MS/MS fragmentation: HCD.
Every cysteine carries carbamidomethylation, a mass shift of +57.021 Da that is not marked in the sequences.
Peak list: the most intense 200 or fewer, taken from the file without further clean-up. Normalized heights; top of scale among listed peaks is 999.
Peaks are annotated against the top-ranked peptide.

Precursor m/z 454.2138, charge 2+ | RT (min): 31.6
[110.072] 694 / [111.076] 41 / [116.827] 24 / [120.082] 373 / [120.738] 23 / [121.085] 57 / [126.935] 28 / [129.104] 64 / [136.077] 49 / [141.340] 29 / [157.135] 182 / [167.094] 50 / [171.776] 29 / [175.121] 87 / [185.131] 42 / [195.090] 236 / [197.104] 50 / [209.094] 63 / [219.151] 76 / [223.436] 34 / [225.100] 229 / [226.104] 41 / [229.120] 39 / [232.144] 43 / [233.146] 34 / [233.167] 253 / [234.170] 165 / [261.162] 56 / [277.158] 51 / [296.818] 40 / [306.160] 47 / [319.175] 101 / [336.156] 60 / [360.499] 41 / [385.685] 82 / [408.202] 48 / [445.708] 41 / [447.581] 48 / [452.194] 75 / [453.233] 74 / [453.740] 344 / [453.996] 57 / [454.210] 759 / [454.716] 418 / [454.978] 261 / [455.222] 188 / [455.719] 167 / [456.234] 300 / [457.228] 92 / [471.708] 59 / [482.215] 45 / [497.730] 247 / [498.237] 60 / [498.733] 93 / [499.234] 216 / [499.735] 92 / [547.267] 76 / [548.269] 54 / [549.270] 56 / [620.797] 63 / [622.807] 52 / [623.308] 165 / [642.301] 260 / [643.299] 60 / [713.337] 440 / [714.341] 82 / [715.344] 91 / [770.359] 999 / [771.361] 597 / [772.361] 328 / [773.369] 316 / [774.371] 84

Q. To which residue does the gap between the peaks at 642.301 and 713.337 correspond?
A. The spacing comes out at 71.036. That corresponds to alanine (A), residue mass 71.037.

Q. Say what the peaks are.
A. 770.359 (y_8+), 110.072 (imm. H), 771.361 (y_8+ isotope), 713.337 (y_7+), 772.361 (y_8+ 2nd isotope), 773.369 (y_8+ 3rd isotope), 456.234 (y_4+), 642.301 (y_6+), 195.090 (b_2+), 225.100 (int HS), 319.175 (y_3+), 175.121 (y_1+), 714.341 (y_7+ isotope), 385.685 (y_8++), 452.194 (b_5+), 643.299 (y_6+ isotope), 197.104 (int HS-CO), 167.094 (a_2+), 232.144 (y_2+), 445.708 (precursor-NH3++), 226.104 (int HS isotope), 111.076 (imm. H isotope)

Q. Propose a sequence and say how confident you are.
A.
#1 HGAGEHSGR, 0.99

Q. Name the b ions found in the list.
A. b2 and b5.

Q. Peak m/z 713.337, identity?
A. The m/z 713.337 peak is y_7+, meaning the last 7 residues (AGEHSGR), charge 1+.

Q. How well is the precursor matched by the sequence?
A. By calculation the m/z is 454.2101, which means an error of +8.2 ppm.